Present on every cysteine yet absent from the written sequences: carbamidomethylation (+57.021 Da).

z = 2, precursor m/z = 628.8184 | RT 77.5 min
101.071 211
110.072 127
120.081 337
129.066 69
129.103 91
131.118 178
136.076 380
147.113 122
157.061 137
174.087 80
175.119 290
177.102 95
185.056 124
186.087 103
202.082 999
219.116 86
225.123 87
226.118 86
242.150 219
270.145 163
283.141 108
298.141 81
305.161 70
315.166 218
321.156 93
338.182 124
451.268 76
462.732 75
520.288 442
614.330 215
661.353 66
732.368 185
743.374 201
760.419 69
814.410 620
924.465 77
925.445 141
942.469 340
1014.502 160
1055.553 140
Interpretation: SNLQAEYLYR [99%]
Chemical formula: C56H85N15O18 | Monoisotopic mass: 1255.6197 Da | Error: +2.0 ppm | Backbone bonds with an ion: 8 of 9 | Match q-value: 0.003 | Species: Caenorhabditis elegans | Observed mass: 1255.622 Da | Specificity: one end was not made by the enzyme
What each peak is: 101.071 = imm(Q); 136.076 = imm(Y); 174.087 = a2+; 175.119 = y1+; 185.056 = b2-NH3+; 202.082 = b2+; 242.150 = LQ internal; 298.141 = b3-NH3+; 315.166 = b3+; 321.156 = y2-NH3+; 338.182 = y2+; 451.268 = y3+; 462.732 = y7-H2O++; 614.330 = y4+; 743.374 = y5+; 814.410 = y6+; 924.465 = y7-H2O+; 925.445 = y7-NH3+; 942.469 = y7+; 1055.553 = y8+

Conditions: Organisms in this study: Caenorhabditis elegans and Homo sapiens. Proteolytic enzyme: trypsin. MS/MS on Q Exactive HF, fragmentation by HCD.